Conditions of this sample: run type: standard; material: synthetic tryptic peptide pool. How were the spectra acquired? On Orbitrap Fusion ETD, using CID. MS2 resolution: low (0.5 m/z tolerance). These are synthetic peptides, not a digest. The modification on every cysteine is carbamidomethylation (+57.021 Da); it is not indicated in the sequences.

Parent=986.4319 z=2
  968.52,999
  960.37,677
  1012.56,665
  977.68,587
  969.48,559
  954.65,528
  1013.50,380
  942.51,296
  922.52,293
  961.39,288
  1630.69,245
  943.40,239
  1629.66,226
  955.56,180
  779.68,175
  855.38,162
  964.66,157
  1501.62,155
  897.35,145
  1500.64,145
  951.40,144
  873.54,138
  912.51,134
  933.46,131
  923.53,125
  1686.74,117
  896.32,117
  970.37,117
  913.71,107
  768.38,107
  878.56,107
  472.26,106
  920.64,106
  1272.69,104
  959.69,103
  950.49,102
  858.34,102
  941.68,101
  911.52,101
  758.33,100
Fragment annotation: y_5 (472.26), y_10 (1012.56), b_9 (960.37), b_14 (1500.64), b_15 (1629.66), b_16 (1686.74), y_9-H2O (897.35), precursor-H2O 2+ (977.68), b_9 13C (961.39), y_10 13C (1013.50), b_14 13C (1501.62)
What it could be:
1. GHM(ox)DLSSSEPSQDIEGPGL - probable, 90%
Modifications: oxidation on M3 | Calculated mass: 1970.8528 Da | Error: -1.8 ppm | Share of listed intensity explained: 37% | Bonds covered: 4 of 18 | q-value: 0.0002